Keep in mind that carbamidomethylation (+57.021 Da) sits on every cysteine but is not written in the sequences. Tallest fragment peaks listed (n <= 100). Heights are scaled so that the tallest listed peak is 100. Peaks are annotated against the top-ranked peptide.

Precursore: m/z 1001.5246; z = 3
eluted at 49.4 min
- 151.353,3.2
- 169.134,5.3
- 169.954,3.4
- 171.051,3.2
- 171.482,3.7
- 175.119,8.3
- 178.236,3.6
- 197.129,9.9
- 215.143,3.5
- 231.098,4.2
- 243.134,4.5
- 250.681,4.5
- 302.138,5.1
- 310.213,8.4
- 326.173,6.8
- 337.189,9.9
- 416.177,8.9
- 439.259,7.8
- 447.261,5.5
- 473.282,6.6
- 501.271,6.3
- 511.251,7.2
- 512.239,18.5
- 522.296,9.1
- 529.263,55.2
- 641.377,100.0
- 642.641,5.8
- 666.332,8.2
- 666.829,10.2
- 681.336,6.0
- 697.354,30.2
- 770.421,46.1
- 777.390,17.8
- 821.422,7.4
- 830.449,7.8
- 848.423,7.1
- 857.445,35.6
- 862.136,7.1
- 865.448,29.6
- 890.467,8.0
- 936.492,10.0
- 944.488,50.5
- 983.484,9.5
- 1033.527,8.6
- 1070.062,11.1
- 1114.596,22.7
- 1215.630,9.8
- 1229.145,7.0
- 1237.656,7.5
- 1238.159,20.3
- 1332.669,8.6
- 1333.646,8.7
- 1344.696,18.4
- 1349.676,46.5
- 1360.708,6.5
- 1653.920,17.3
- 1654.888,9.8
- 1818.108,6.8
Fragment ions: 175.12: y1, 473.28: y5, 641.38: y7, 770.42: y8, 857.45: y9, 944.49: y10, 1114.60: y12, 1215.63: y13, 1344.70: y14, 1237.66: y27++, 231.10: b2, 302.14: b3, 416.18: b4, 529.26: b5, 697.35: b7, 865.45: b9, 1033.53: b11, 1349.68: b15, 983.48: y11-H2O, 1229.15: y27-NH3++, 511.25: b5-H2O, 512.24: b5-NH3, 777.39: b8-NH3, 848.42: b9-NH3, 1332.67: b15-NH3, 501.27: a5, 169.13: int(PV-CO), 197.13: int(PV), 243.13: int(LE), 310.21: int(PVL), 337.19: int(PAPA), 439.26: int(PVLE), 1238.16: y27++ iso1
Assignment: TEANLPAPAPASASAPVLETLGSSEPAGGALR
Estimated probability: 99%
Other contenders: nothing close
Modifications: none | Elemental formula: C129H212N36O46 | Monoisotopic mass: 3001.5356 Da | Precursor mass error: +5.4 ppm | Share of listed intensity explained: 78% | Bond coverage: 17 of 31 | Protein's organism: Homo sapiens | Residues whose order the peaks leave open: T1-E2, P6-A7, P8-A9, P10-A11, S12-A15, P16-L18, L21-G22, P26-A27, G28-L31

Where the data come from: Sample organism: Homo sapiens. Fragment ions were generated by HCD.